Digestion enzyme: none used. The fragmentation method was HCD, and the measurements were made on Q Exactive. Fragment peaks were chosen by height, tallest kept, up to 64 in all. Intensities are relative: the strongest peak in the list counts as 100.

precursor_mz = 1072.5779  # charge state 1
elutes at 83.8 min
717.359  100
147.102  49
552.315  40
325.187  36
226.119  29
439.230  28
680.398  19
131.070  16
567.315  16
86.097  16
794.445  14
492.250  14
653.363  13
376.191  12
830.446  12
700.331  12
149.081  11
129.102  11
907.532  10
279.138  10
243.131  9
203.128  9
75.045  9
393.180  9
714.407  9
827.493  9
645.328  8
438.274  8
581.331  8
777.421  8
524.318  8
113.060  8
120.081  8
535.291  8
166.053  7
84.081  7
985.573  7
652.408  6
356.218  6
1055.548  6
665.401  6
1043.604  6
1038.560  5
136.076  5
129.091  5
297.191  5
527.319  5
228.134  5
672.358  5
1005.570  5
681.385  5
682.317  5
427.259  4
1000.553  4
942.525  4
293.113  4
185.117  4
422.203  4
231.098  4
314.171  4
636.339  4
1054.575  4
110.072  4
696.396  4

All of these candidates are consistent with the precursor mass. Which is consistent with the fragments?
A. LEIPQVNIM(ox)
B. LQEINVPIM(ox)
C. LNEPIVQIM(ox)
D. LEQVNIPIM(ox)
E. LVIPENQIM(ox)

Option A. Matched b and y ions by option: 12 for A, 5 for B, 6 for C, 7 for D and 4 for E.

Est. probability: 0.90
Annotation: y1 = 166.053, y2 = 279.138, y3 = 393.180, y4 = 492.250, y6 = 717.359, y7 = 830.446, b2 = 243.131, b3 = 356.218, b5 = 581.331, b6 = 680.398, b7 = 794.445, b8 = 907.532, y6-CH4SO = 653.363, y6-NH3 = 700.331, b7-NH3 = 777.421, a6 = 652.408, parent-H2O = 1054.575, parent-NH3 = 1055.548, PQV internal = 325.187, IPQV internal = 438.274, PQVN internal = 439.230, PQVNI internal = 552.315, L/I immonium = 86.097